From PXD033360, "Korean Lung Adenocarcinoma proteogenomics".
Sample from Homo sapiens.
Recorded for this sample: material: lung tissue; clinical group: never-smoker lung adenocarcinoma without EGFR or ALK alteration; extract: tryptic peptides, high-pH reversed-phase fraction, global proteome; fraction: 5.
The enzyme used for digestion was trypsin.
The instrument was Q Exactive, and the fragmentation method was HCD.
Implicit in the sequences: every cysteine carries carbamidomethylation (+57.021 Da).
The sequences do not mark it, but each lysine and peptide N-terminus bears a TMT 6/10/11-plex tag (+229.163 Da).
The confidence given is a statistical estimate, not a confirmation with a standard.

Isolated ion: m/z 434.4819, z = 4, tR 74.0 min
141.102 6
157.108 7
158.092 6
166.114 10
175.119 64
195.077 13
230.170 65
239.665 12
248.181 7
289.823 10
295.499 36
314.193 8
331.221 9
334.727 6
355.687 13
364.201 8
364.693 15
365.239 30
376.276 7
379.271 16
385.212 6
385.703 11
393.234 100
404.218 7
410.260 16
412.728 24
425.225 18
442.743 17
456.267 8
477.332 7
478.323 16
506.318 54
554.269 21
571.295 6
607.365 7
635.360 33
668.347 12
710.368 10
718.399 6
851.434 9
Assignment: YIETDPANRDRR
Match confidence: very high
Chemical formula: C70[13C]4H120N23[15N]O24; Error: -1.5 ppm; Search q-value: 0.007; Residues whose order the peaks leave open: T4-D5, P6-D10
Marked peaks: 175.119 -> y1; 331.221 -> y2; 166.114 -> y2²⁺; 442.743 -> y7²⁺; 295.499 -> y7³⁺; 393.234 -> b1; 506.318 -> b2; 635.360 -> b3; 851.434 -> b5; 157.108 -> y1-H2O; 158.092 -> y1-NH3; 314.193 -> y2-NH3; 385.212 -> y6-H2O²⁺; 385.703 -> y6-NH3²⁺; 718.399 -> b4-H2O; 365.239 -> a1; 478.323 -> a2; 607.365 -> a3; 554.269 -> int PANRD; 710.368 -> int PANRDR; 230.170 -> tag ion